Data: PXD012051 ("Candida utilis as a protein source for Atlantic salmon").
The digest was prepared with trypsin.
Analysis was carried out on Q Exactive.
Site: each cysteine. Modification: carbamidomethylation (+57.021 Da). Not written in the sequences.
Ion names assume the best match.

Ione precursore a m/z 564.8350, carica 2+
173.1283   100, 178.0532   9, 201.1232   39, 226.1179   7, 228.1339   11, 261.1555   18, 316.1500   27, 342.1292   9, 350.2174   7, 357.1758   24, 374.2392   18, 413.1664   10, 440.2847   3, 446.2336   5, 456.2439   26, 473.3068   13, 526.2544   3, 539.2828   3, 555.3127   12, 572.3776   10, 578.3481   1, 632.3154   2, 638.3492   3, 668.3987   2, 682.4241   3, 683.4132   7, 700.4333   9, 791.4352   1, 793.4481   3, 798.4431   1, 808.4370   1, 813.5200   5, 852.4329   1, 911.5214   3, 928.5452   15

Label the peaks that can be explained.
{"a2": 173.1283, "b2": 201.1232, "internal-QV": 228.1339, "y2": 261.1555, "b3": 316.1500, "internal-DIQ": 357.1758, "y3": 374.2392, "internal-IQVV": 440.2847, "internal-DIQV": 456.2439, "y4": 473.3068, "b5-H2O": 539.2828, "y5": 572.3776, "b6-H2O": 638.3492, "y6-NH3": 683.4132, "y6": 700.4333, "y7": 813.5200, "y8-NH3": 911.5214, "y8": 928.5452}

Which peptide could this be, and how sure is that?
SIDIQVVLNK, very high

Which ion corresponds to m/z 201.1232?
m/z 201.1232 = b2; the first 2 residues (SI), charge 1+.

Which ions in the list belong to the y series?
y2, y3, y4, y5, y6, y7 and y8.

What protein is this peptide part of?
Apolipoprotein B-100 (LOC106571178, A0A1S3M854), residues 2188 to 2197.

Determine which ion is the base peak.
The peak at m/z 173.1283 is assigned to a2, which represents the first 2 residues (SI), charge 1+, minus CO.